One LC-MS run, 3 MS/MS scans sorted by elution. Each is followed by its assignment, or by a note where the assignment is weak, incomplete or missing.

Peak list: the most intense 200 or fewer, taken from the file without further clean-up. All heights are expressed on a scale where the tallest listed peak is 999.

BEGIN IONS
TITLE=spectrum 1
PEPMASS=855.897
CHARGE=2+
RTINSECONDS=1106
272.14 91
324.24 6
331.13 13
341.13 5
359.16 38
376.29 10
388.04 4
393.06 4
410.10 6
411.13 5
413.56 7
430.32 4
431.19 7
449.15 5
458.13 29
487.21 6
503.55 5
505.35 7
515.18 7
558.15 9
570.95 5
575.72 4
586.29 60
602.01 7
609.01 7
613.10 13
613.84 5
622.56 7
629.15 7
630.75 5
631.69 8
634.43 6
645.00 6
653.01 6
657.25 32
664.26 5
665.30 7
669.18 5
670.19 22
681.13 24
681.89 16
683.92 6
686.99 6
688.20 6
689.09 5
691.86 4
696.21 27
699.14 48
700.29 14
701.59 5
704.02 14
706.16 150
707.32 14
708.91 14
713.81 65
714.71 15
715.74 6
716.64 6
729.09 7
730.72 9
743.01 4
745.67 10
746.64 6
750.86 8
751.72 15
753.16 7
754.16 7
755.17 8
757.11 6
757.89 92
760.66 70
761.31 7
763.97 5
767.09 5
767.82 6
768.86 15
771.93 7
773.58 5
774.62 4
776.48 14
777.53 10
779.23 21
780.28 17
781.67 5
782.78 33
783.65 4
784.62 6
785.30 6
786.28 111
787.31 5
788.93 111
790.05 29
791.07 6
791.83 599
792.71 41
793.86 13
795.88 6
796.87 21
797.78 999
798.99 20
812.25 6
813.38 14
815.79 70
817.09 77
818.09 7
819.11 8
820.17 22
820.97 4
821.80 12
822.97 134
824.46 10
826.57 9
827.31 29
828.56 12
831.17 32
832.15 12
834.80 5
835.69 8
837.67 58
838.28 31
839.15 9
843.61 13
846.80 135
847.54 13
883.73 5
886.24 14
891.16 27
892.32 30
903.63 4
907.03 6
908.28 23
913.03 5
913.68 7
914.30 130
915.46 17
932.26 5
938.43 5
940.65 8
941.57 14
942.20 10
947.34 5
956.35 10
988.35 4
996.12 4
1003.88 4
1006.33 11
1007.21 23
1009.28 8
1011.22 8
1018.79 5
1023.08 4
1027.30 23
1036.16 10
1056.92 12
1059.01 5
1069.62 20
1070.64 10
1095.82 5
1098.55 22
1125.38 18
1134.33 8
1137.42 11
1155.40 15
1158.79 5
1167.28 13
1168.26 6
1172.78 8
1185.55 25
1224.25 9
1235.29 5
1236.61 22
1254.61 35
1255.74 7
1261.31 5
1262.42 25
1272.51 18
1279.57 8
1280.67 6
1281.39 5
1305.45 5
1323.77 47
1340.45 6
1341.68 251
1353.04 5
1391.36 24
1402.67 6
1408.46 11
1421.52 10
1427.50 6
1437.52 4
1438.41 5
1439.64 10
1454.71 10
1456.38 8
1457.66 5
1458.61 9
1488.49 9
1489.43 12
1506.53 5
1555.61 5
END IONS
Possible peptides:
- [+229.1629]-EVQAEQPSSSS[+79.9663]PR 0.95
PTMs: a TMT 6/10/11-plex tag on the N-terminus and phosphorylation on S11; Calculated mass: 1709.7824 Da; Bonds covered: 9 of 12; Residues the ladder does not order: P7-S8, S10-S11, P12-R13
Explained peaks: 1341.68 is b11-H3PO4; 846.80 is prec-H2O 2+; 914.30 is b6; 786.28 is b5; 272.14 is y2; 586.29 is b3; 699.14 is y7-H3PO4; 359.16 is b1; 657.25 is b4; 827.31 is y8-H3PO4; 458.13 is b2; 1185.55 is b9; 908.28 is y8-NH3; 1027.30 is y10-H3PO4; 1098.55 is b8; 779.23 is y7-H2O; 915.46 is b6 M+1; 700.29 is y7-H3PO4 M+1; 787.31 is b5 M+1

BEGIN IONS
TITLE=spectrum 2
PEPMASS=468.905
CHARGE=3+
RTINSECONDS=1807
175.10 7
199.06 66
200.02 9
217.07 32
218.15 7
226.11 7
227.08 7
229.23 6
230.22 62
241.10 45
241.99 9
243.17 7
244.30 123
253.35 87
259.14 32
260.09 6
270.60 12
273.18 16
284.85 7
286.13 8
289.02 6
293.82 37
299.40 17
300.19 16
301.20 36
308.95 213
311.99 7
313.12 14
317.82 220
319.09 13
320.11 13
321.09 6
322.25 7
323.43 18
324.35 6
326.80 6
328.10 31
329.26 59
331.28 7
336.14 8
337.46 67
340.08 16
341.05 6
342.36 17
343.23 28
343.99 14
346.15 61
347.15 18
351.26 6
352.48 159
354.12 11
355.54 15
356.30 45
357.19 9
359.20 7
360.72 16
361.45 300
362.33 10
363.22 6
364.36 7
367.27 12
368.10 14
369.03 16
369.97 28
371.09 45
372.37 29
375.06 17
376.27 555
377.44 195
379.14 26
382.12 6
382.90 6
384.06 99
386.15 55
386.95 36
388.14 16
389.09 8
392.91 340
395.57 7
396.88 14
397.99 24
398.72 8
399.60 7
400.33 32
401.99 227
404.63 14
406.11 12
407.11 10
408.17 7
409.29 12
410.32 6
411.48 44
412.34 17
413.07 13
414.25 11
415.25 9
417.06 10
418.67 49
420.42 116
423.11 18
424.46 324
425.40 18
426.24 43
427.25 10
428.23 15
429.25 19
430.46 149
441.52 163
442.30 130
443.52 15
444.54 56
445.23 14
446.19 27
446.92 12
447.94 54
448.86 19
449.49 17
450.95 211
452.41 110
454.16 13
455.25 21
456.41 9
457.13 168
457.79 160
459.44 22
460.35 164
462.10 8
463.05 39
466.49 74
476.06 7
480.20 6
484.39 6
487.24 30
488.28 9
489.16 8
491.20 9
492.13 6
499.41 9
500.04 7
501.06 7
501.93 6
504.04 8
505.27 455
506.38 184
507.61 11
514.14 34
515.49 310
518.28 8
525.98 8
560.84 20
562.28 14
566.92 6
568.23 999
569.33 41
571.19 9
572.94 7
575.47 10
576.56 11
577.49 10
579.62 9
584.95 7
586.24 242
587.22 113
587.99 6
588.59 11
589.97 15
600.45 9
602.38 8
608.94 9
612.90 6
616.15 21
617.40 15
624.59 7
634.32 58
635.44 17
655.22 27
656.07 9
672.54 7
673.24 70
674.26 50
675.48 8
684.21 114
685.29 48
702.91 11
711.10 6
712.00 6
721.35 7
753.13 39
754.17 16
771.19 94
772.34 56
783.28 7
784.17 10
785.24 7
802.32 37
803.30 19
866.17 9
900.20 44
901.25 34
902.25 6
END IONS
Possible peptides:
- [+229.1629]-SSS[+79.9663]ISEEK[+229.1629] 0.50
- [+229.1629]-SS[+79.9663]SISEEK[+229.1629] 0.25
- [+229.1629]-S[+79.9663]SSISEEK[+229.1629] 0.25
Localization is not certain.
Explained peaks, taking the likeliest candidate: 376.27 is y1; 505.27 is y2; 515.49 is b7 2+; 361.45 is y4 2+; 586.24 is b4-H3PO4; 401.99 is b6-H3PO4 2+; 317.82 is y3 2+; 450.95 is b6 2+; 377.44 is y1 M+1; 506.38 is y2 M+1; 684.21 is b4; 587.22 is b4-H3PO4 M+1; 452.41 is y6-H3PO4 2+; 771.19 is b5; 253.35 is y2 2+; 673.24 is b5-H3PO4; 634.32 is y3; 772.34 is b5 M+1; 685.29 is b4 M+1; 802.32 is b6-H3PO4; 487.24 is y2-H2O; 803.30 is b6-H3PO4 M+1; 635.44 is y3 M+1; 488.28 is y2-H2O M+1

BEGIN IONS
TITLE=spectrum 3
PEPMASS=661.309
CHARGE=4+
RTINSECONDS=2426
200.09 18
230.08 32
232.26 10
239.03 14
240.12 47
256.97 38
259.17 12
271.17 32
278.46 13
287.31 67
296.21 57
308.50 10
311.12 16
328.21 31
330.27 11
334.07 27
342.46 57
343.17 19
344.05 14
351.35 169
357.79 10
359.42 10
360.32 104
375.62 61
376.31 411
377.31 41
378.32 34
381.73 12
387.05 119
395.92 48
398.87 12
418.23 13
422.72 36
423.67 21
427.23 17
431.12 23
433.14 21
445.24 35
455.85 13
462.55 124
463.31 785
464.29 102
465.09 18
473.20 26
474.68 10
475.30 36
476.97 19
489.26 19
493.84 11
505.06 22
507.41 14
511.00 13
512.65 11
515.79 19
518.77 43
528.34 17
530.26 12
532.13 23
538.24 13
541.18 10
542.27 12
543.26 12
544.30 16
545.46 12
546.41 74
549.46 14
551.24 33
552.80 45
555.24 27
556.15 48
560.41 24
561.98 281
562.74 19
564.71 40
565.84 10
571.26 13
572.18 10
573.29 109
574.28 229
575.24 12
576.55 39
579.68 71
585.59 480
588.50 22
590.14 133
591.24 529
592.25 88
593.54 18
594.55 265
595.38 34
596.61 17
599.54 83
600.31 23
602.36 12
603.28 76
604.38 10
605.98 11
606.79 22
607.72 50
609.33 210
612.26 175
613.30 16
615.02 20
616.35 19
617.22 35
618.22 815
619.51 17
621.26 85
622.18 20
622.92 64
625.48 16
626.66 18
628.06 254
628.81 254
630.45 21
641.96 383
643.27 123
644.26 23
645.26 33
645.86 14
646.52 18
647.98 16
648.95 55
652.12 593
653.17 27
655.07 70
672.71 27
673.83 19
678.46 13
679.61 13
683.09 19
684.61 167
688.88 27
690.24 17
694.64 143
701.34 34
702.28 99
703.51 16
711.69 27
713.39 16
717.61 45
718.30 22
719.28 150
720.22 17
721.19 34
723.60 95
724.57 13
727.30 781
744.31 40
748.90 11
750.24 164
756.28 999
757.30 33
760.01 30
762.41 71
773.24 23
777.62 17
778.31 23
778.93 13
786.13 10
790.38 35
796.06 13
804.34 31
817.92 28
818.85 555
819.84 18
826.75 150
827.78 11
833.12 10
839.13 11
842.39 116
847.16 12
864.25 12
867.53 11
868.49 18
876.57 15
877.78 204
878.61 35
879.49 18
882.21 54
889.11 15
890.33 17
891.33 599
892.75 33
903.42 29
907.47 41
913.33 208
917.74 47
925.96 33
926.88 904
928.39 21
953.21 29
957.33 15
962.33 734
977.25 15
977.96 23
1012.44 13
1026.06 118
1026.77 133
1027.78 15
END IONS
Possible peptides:
- [+229.1629]-SK[+229.1629]GDS[+79.9663]DIS[+79.9663]DEEAAQQSK[+229.1629] 0.95
PTMs: a TMT 6/10/11-plex tag on the N-terminus, a TMT 6/10/11-plex tag on K2, phosphorylation on S5, phosphorylation on S8 and a TMT 6/10/11-plex tag on K17; Calculated mass: 2641.2130 Da; Bonds covered: 9 of 16; Residues the ladder does not order: S1-I7, D9-E10
Explained peaks: 926.88 is b12 2+; 618.22 is y9 2+; 463.31 is y2; 962.33 is b13 2+; 891.33 is b11 2+; 591.24 is y3; 376.31 is y1; 574.28 is y3-NH3; 913.33 is b13-H3PO4 2+; 877.78 is b12-H3PO4 2+; 719.28 is y4; 826.75 is b10 2+; 1026.77 is b14 2+; 842.39 is b11-H3PO4 2+; 573.29 is y3-H2O; 360.32 is y4 2+; 464.29 is y2 M+1; 592.25 is y3 M+1; 621.26 is b7 2+; 377.31 is y1 M+1; 790.38 is y5; 720.22 is y4 M+1; 575.24 is y3-NH3 M+1

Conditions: Organism(s): Homo sapiens. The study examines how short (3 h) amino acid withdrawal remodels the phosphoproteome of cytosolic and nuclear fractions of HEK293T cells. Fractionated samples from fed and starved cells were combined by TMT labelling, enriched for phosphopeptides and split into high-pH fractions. Sample details: strain: HEK293T; material: cells; extract: phosphopeptide enrichment (Fe-NTA); fraction: 1. The peptides come from proteins digested with trypsin. Tandem mass spectra were obtained on Orbitrap Fusion Lumos by means of CID fragmentation. Fragments were measured at unit resolution, so match them within 0.5 m/z.